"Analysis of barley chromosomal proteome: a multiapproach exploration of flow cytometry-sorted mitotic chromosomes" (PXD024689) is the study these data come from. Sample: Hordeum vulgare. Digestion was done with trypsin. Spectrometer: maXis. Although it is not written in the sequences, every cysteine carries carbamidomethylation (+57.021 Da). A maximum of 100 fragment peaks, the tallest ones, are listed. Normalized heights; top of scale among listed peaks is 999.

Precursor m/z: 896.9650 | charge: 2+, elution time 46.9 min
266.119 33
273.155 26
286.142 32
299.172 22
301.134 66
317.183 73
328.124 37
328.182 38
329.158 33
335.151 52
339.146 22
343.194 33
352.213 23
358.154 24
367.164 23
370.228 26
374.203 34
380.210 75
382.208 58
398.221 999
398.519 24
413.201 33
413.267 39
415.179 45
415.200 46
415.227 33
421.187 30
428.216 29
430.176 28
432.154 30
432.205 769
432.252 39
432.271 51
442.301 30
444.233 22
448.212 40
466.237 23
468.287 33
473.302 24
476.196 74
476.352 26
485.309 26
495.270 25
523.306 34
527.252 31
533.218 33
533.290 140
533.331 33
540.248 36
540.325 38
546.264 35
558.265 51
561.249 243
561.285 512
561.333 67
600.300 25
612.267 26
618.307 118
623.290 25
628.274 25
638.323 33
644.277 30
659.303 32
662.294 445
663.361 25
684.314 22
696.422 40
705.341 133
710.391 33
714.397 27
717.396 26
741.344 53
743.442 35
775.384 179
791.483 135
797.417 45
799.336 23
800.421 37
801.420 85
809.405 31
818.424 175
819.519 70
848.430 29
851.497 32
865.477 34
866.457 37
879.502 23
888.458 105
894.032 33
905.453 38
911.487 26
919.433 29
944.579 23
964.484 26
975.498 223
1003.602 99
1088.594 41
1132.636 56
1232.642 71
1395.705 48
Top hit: IFHYGSISLITEPCR (0.99)
Modifications: only the fixed ones; Precursor error: +9.8 ppm; Bond coverage: 11 of 14; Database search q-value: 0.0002; Residues the ladder does not order: I1-H3, C14-R15
Interpreted peaks:
335.151: y2+
358.154: int. HYG
370.228: a3+
380.210: b3-H2O+
398.221: b3+
415.179: y3-NH3+
432.205: y3+
444.233: b8-H2O++
533.290: a4+
561.249: y4+
561.285: b4+
600.300: b5-H2O+
618.307: b5+
644.277: y5-H2O+
662.294: y5+
705.341: b6+
775.384: y6+
800.421: b7-H2O+
818.424: b7+
888.458: y7+
905.453: b8+
975.498: y8+
1088.594: y9+
1232.642: y11+
1395.705: y12+